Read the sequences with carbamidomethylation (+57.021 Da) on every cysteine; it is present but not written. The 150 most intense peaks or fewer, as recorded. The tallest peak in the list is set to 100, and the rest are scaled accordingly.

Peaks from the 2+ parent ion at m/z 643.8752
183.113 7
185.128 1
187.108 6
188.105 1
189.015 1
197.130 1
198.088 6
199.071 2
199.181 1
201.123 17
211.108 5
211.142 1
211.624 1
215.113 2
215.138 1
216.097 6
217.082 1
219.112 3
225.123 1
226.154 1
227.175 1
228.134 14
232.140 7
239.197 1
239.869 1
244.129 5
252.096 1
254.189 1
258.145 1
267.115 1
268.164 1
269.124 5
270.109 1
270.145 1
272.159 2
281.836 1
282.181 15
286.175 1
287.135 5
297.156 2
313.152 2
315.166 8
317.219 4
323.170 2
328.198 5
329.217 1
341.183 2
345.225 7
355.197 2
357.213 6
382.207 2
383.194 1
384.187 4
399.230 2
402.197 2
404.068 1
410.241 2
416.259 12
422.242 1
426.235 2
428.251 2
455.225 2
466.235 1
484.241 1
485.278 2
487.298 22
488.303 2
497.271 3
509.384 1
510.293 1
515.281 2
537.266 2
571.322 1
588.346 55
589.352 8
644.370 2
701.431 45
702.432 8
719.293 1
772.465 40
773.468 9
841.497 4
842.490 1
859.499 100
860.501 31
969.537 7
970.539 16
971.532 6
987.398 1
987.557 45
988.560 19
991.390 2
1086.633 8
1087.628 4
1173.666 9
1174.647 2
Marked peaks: 232.140 y2, 345.225 y3, 416.259 y4, 487.298 y5, 588.346 y6, 701.431 y7, 772.465 y8, 859.499 y9, 987.557 y10, 1086.633 y11, 1173.666 y12, 201.123 b2, 428.251 b4, 515.281 b5, 215.113 y2-NH3, 328.198 y3-NH3, 399.230 y4-NH3, 571.322 y6-NH3, 841.497 y9-H2O, 969.537 y10-H2O, 970.539 y10-NH3, 485.278 y10-H2O²⁺, 183.113 b2-H2O, 282.181 b3-H2O, 410.241 b4-H2O, 497.271 b5-H2O, 185.128 int(AI), 187.108 int(SV), 197.130 int(IT-H2O), 198.088 int(QS-H2O), 215.138 int(IT), 216.097 int(QS), 228.134 int(VQ), 244.129 int(TAA), 268.164 int(AIT-H2O), 269.124 int(QSA-H2O), 272.159 int(SAI), 286.175 int(AIT), 287.135 int(QSA), 297.156 int(SVQ-H2O), 315.166 int(SVQ), 357.213 int(AITA), 402.197 int(SVQS), 488.303 y5 iso1, 589.352 y6 iso1, 702.432 y7 iso1, 773.468 y8 iso1, 860.501 y9 iso1, 988.560 y10 iso1, 1087.628 y11 iso1
Likeliest peptide: LSVQSAITAALGR, probability 0.99
Chemical formula: C55H99N17O18; Mass error: +0.3 ppm; Share of listed intensity explained: 89%; Bond coverage: 11 of 12; Source protein: Eukaryotic peptide chain release factor subunit 1 (LMXM_27_1710, E9AZ73); Residues: 71-83; Protein's organism: Leishmania mexicana; Stretches of unproven order: G12-R13

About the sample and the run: Species sampled: Leishmania mexicana MHOM/GT/2001/U1103. Experimental condition: strain: MHOM/GT/2001/U1103 Cas9 T7; material: flagellar skeletons (axonemes) of promastigotes; genotype: parental (Cas9 T7); extract: detergent- and salt-insoluble flagellar skeleton fraction. Cleaved with trypsin. MS instrument: Q Exactive | fragmentation: HCD.